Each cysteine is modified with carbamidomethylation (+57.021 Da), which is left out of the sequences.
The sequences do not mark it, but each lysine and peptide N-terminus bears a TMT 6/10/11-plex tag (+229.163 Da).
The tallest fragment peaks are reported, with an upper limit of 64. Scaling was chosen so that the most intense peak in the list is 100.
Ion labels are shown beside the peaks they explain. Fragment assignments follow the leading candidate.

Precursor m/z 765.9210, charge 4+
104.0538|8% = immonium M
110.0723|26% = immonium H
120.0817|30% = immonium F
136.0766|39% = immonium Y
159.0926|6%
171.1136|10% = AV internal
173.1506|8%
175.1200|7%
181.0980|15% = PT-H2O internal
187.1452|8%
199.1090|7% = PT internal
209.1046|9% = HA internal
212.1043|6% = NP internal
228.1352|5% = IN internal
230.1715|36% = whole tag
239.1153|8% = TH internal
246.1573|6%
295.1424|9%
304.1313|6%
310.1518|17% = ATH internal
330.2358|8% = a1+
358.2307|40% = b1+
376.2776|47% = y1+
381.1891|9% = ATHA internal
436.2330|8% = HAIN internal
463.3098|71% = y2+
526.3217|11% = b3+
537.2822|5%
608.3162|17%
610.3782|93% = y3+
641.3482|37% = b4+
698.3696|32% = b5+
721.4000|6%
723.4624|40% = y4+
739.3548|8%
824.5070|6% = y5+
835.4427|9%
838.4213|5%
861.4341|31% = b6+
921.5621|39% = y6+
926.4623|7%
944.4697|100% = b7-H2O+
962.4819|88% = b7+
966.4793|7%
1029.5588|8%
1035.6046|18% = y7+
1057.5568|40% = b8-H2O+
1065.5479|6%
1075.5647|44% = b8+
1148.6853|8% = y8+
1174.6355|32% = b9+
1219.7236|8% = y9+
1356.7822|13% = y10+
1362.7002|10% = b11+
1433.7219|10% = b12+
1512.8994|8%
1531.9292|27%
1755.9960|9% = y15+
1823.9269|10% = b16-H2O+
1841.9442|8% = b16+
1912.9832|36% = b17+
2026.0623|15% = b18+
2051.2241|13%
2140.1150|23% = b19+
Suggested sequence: QPADGYTIVMGAVATHAINPTLFSK
Estimated probability: 99%
Modified residues: only the fixed ones; Calculated monoisotopic mass: 3059.6520 Da; Precursor mass error: +1.0 ppm; Intensity explained: 87%; Taxon: Cupriavidus necator; Order taken from the database: P2-A3, V13-T15

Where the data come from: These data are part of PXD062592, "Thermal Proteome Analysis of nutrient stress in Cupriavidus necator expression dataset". Sampled organism(s): Cupriavidus necator H16. Recorded for this sample: strain: H16; material: cells. Protein cleavage by trypsin. MS used: Q Exactive. Where isotope peaks gave a fragment's charge, it was converted to its singly charged m/z.